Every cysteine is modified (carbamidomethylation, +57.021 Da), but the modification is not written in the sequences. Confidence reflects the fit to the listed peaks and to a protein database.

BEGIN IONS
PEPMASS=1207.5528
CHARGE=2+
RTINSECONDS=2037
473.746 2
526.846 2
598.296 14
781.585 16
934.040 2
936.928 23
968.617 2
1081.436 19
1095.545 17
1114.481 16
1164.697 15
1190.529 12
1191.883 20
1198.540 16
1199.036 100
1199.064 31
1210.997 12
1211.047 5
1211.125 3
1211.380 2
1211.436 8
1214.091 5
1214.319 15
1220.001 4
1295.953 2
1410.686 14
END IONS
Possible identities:
1) QENAVSHHTWEFQTSNPVFR, probability 60%
Precursor neutral mass: 2413.091 Da
Assignments: [(936.928, "y15(2+)"), (1095.545, "y9"), (1190.529, "b10"), (1198.540, "p-H2O(2+)"), (1199.064, "p-NH3(2+)"), (1410.686, "y11")]

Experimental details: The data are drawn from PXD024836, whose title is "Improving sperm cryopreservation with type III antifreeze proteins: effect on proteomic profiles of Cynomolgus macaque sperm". Conditions of this sample: organism: Macaca fascicularis; material: sperm. Enzymatic digestion was performed using trypsin. Which instrument? timsTOF Pro.